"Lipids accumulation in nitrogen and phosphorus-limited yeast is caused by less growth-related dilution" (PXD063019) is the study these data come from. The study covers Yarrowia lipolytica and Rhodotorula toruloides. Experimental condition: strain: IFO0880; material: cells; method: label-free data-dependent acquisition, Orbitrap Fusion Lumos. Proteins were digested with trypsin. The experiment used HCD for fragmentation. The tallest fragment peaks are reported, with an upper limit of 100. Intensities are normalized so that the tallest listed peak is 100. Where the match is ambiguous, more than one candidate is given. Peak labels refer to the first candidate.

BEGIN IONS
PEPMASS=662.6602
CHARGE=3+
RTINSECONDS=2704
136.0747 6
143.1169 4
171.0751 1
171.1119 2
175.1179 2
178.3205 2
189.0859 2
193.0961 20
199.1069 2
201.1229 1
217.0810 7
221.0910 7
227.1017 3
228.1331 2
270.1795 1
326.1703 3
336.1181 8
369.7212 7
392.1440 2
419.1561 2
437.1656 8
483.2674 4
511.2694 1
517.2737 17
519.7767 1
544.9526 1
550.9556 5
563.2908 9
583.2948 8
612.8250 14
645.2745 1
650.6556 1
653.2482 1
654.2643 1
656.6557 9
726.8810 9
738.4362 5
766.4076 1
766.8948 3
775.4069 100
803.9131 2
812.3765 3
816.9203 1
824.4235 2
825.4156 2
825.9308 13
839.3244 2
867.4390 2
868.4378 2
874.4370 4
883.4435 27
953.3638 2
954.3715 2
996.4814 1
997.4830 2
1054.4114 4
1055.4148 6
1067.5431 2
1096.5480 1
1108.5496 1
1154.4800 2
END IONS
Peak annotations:
| m/z | ion |
|---|---|
| 136.0747 | immonium Y |
| 171.1119 | int. TP-CO |
| 175.1179 | y1 |
| 189.0859 | int. DT-CO |
| 193.0961 | a2 |
| 199.1069 | int. TP |
| 217.0810 | int. DT |
| 221.0910 | b2 |
| 227.1017 | int. PE |
| 326.1703 | int. PEV |
| 336.1181 | b3 |
| 369.7212 | y6^2 |
| 419.1561 | b4-H2O |
| 437.1656 | b4 |
| 483.2674 | y4 |
| 519.7767 | y9^2 |
| 550.9556 | y15^3 |
| 563.2908 | y10^2 |
| 612.8250 | y11^2 |
| 656.6557 | prec-H2O^3 |
| 726.8810 | y13^2 |
| 738.4362 | y6 |
| 766.4076 | y14-H2O^2 |
| 766.8948 | y14-NH3^2 |
| 775.4069 | y14^2 |
| 816.9203 | y15-H2O^2 |
| 825.9308 | y15^2 |
| 874.4370 | y16-H2O^2 |
| 883.4435 | y16^2 |
| 1108.5496 | y10-NH3 |
Top candidate: GYDTPEVVSANDVRPPNR, probability 99%
Chemical formula: C84H132N26O30
Error: -0.8 ppm
Cleavages seen: 10 of 17
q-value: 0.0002
Observed mass: 1984.959 Da
Stretches of unproven order: G1-Y2, E6-V7, A10-D12, V13-R14, P15-N17